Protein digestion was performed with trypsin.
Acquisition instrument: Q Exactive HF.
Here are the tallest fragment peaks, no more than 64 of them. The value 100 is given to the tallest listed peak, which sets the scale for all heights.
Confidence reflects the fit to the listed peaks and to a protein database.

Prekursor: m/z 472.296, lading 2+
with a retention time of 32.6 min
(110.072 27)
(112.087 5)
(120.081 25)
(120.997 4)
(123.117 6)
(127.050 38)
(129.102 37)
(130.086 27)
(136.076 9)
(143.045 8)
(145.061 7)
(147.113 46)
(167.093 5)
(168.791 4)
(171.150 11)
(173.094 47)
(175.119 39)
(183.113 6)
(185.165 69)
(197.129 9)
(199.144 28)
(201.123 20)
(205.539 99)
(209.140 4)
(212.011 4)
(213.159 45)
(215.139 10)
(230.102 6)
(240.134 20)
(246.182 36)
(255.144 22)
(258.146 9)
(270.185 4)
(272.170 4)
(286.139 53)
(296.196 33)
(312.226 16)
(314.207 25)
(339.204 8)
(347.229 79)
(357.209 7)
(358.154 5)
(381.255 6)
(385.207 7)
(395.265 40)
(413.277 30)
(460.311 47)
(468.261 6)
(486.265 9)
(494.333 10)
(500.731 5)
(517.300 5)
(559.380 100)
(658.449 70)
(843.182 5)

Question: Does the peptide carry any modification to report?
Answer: None.

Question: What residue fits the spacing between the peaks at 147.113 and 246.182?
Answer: A difference of 99.069 is observed; it matches valine (V), residue mass 99.068.

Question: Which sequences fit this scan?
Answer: GDIVVITVK
Match confidence: 99%

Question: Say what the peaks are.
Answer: [(129.102, "y1-H2O"), (130.086, "y1-NH3"), (145.061, "a2"), (147.113, "y1"), (246.182, "y2"), (258.146, "a3"), (286.139, "b3"), (296.196, "internal VIT-H2O"), (312.226, "internal IVV"), (314.207, "internal VIT"), (347.229, "y3"), (385.207, "b4"), (413.277, "internal VVIT"), (460.311, "y4"), (559.380, "y5"), (658.449, "y6")]

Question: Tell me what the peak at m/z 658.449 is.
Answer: Identity of m/z 658.449: y6 - the last 6 residues (VVITVK), charge 1+.

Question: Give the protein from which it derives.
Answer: Flagellin (flaB0, A0A0B4ZYM1), residues 156 to 164.

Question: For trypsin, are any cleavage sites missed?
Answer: The peptide contains none.

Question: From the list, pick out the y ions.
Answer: y1, y2, y3, y4, y5 and y6.